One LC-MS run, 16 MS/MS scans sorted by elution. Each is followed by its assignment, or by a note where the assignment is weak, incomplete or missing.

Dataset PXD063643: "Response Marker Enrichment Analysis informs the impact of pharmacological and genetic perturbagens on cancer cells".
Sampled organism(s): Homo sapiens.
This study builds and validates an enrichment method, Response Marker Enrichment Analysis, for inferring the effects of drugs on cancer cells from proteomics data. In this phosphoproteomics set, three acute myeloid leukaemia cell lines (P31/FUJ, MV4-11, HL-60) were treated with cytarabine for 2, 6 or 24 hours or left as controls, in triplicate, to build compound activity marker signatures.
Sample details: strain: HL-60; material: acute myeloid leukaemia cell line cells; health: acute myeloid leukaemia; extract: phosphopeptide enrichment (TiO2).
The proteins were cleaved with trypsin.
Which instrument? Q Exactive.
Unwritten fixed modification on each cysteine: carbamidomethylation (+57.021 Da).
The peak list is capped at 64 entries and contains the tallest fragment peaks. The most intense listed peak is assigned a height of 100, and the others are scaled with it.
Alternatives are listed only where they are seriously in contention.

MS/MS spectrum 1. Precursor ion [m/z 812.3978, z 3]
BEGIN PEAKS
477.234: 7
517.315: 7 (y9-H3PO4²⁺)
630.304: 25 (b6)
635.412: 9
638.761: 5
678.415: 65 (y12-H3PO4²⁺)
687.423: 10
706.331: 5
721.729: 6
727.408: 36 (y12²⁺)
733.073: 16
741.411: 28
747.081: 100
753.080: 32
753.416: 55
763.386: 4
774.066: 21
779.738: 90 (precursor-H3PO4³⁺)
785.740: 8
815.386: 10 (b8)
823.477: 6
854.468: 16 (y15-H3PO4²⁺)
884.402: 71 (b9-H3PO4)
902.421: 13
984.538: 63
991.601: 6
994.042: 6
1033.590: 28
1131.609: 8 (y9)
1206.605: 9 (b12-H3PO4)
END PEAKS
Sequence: RVGMADANS(+79.97)PPKPLSKPRT(+79.97)PR
Estimated confidence: moderate
Other contenders: RVGMADANS(+79.97)PPKPLS(+79.97)KPRTPR, very weak
Same sequence; the site is what is uncertain.

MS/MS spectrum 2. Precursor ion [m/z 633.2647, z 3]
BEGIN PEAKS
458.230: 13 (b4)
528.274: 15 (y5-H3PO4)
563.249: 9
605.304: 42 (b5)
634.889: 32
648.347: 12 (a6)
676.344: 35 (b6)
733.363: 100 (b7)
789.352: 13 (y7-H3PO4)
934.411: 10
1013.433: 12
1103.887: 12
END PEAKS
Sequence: RAETFAGYDCTNS(+79.97)PTK
Estimated confidence: moderate
Other contenders: RAETFAGYDCTNSPT(+79.97)K, very weak
Same sequence; the site is what is uncertain.

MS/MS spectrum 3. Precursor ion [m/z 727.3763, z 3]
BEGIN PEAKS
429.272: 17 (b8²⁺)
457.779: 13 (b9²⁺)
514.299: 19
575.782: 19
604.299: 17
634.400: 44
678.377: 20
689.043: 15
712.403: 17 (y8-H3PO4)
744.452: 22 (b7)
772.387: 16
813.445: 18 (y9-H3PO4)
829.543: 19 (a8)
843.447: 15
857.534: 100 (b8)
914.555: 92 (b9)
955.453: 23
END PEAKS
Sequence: KPRPPPALGPEETSAS(+79.97)AGLPK
Estimated confidence: weak
Other contenders: KPRPPPALGPEETS(+79.97)ASAGLPK, very weak; KPRPPPALGPEET(+79.97)SASAGLPK, very weak
Same sequence; the site is what is uncertain.

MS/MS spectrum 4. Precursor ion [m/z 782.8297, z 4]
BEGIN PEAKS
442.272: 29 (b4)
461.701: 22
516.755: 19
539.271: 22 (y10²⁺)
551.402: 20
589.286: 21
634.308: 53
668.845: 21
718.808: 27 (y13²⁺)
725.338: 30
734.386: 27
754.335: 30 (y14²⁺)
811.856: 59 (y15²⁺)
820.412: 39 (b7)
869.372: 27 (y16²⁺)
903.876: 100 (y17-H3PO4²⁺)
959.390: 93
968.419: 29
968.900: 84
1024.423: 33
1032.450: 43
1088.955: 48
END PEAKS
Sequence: KVVDYSQFQES(+79.97)DDADEDYGRDSGPPTK
Estimated confidence: moderate
Other contenders: KVVDY(+79.97)SQFQESDDADEDYGRDSGPPTK, very weak; KVVDYS(+79.97)QFQESDDADEDYGRDSGPPTK, very weak
Same sequence; the site is what is uncertain.

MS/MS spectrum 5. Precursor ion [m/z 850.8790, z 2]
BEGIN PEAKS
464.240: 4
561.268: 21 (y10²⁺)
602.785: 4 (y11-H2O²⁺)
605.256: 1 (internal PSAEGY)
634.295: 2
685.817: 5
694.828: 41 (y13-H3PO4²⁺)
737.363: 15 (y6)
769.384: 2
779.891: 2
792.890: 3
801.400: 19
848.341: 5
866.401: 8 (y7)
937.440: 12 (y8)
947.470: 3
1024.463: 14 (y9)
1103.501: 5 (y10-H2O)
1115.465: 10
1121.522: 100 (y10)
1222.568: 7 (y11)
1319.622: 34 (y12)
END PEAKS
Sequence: TLS(+79.97)PTPSAEGYQDVR
Estimated confidence: strong
Other contenders: n/a

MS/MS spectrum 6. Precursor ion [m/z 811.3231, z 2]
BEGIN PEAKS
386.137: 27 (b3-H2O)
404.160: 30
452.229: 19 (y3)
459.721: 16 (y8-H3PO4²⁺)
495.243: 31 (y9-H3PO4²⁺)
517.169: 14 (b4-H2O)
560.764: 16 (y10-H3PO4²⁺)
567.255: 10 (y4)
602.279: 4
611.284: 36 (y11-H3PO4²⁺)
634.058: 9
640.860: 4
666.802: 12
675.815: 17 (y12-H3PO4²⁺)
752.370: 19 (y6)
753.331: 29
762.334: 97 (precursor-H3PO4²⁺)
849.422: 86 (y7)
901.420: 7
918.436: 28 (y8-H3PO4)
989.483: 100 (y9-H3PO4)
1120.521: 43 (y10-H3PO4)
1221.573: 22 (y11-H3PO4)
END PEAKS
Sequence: (+42.01)-METMAS(+79.97)PGKDNYR
Estimated confidence: very strong
Other contenders: n/a

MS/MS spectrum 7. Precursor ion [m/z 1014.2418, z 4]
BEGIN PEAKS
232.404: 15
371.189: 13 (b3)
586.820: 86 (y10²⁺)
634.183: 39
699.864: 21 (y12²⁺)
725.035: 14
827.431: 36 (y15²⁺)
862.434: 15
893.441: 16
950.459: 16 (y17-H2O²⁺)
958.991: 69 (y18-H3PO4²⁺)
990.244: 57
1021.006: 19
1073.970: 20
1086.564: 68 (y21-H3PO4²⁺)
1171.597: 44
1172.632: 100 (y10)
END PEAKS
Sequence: LEQPEEDKYSKPTAPAPSAPPS(+79.97)PSAPEPPKADLFEQK
Estimated confidence: weak
Other contenders: n/a

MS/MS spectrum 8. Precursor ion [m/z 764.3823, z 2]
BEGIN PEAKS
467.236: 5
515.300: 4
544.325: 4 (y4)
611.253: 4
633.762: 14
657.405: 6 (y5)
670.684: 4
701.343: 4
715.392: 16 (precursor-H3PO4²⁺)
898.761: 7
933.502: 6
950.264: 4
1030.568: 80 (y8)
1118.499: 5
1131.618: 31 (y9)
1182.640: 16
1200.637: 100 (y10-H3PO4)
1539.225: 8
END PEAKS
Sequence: TKS(+79.97)TPFELIQQR
Estimated confidence: strong
Other contenders: TKST(+79.97)PFELIQQR, very weak; T(+79.97)KSTPFELIQQR, very weak
Same sequence; the site is what is uncertain.

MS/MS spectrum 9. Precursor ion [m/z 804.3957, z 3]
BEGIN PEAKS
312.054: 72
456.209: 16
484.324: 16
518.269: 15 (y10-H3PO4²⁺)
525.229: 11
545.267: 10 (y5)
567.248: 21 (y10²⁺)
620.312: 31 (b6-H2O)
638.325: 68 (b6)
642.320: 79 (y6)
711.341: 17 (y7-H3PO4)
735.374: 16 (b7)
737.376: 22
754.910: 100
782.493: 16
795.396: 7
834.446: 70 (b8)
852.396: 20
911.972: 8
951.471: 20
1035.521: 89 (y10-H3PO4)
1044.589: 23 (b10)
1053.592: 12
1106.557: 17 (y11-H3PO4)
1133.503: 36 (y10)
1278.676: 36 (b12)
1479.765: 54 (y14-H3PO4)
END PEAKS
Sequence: VLHSSNPVPLYAPNLS(+79.97)PPADSR
Estimated confidence: strong
Other contenders: n/a

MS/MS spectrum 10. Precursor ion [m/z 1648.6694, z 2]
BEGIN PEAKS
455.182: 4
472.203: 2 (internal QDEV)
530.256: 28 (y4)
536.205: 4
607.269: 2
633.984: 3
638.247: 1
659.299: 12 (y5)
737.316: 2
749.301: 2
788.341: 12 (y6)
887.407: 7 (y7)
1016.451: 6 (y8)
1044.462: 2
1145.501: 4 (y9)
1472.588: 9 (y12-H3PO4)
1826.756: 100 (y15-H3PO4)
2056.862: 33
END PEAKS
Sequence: YQDEVFGGFVTEPQEES(+79.97)EEEVEEPEER
Estimated confidence: strong
Other contenders: n/a

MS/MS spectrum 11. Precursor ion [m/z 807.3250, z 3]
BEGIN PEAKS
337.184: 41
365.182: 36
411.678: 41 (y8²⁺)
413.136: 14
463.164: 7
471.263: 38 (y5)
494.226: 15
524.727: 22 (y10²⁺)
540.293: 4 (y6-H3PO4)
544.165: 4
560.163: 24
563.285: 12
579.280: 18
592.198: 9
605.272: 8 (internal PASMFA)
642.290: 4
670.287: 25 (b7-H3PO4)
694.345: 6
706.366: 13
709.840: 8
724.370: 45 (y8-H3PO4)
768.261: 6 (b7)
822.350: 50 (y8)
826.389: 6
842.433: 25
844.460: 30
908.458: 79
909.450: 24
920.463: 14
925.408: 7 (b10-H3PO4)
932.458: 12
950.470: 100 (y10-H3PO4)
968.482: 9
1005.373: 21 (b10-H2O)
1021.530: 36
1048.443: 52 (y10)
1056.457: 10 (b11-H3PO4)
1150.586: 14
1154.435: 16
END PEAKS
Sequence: SAMDS(+79.97)PVPASMFAPEPSS(+79.97)PGAAR
Estimated confidence: moderate
Other contenders: S(+79.97)AMDSPVPASMFAPEPSS(+79.97)PGAAR, very weak; SAMDS(+79.97)PVPASMFAPEPS(+79.97)SPGAAR, very weak
Same sequence; the site is what is uncertain.

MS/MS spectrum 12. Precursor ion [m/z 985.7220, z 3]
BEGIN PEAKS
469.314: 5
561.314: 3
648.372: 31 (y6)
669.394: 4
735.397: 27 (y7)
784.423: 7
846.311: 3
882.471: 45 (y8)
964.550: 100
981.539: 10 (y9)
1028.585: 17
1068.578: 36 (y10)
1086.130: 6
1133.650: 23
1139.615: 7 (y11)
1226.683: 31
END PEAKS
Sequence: S(+79.97)EDDSAKFDS(+79.97)NEEDSASVFSPSFGLK
Estimated confidence: very weak
Other contenders: S(+79.97)EDDS(+79.97)AKFDSNEEDSASVFSPSFGLK, very weak; SEDDS(+79.97)AKFDS(+79.97)NEEDSASVFSPSFGLK, very weak; S(+79.97)EDDSAKFDSNEEDS(+79.97)ASVFSPSFGLK, very weak
Same sequence; the site is what is uncertain.

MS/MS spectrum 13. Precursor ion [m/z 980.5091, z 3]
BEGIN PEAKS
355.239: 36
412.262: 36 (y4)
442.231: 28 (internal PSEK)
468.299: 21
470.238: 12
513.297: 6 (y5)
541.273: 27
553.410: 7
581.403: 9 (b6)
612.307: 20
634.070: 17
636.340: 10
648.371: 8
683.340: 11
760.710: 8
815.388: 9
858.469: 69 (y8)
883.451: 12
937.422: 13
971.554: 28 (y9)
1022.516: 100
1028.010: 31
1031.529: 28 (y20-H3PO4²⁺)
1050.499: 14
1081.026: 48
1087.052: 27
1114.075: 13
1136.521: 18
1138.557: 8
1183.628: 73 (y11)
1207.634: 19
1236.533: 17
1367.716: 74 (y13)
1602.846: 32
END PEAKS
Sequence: LALLGLAQPSEKPSS(+79.97)PSPDLPFTTPAPK
Estimated confidence: weak
Other contenders: LALLGLAQPS(+79.97)EKPSSPSPDLPFTTPAPK, very weak; LALLGLAQPSEKPS(+79.97)SPSPDLPFTTPAPK, very weak
Same sequence; the site is what is uncertain.

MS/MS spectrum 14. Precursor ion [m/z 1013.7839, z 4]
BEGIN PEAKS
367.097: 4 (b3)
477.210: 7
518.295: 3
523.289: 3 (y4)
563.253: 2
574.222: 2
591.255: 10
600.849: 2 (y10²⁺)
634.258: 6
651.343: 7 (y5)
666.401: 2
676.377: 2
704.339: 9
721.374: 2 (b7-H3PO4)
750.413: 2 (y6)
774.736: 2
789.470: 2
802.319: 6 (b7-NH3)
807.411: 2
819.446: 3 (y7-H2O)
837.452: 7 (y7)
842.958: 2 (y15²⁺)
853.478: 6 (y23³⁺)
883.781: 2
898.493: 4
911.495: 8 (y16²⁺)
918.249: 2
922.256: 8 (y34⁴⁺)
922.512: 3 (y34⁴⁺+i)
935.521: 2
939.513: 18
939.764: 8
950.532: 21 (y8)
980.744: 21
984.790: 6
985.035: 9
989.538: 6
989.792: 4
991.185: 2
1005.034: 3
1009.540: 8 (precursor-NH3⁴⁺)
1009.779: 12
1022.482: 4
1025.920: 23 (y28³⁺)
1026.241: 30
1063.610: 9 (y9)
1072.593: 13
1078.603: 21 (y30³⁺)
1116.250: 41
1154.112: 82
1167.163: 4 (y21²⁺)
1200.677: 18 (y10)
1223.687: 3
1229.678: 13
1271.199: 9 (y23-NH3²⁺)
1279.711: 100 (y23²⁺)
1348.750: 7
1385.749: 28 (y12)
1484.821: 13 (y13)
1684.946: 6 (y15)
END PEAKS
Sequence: QAS(+79.97)PQNLGTPGLLHPQTSPLLHSLVGQHILSVQQFTK
Estimated confidence: moderate
Other contenders: QASPQNLGT(+79.97)PGLLHPQTSPLLHSLVGQHILSVQQFTK, very weak
Same sequence; the site is what is uncertain.

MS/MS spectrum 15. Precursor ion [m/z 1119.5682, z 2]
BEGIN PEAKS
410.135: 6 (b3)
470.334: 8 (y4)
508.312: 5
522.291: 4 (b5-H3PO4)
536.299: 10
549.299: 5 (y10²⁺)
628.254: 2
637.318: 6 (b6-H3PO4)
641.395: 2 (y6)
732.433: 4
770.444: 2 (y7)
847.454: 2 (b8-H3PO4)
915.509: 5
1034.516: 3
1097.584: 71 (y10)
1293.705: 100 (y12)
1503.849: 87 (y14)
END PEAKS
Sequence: S(+79.97)ELPLDPLPVPTEEGNPLLK
Estimated confidence: strong
Other contenders: n/a

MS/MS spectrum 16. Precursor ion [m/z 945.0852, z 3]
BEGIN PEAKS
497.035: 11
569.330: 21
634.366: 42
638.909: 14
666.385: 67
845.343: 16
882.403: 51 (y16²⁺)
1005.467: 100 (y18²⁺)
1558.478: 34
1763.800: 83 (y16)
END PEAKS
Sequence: NLNDS(+79.97)SLFVSAEEFGHLLDENMGSK
Estimated confidence: weak
Other contenders: NLNDSS(+79.97)LFVSAEEFGHLLDENMGSK, very weak
Same sequence; the site is what is uncertain.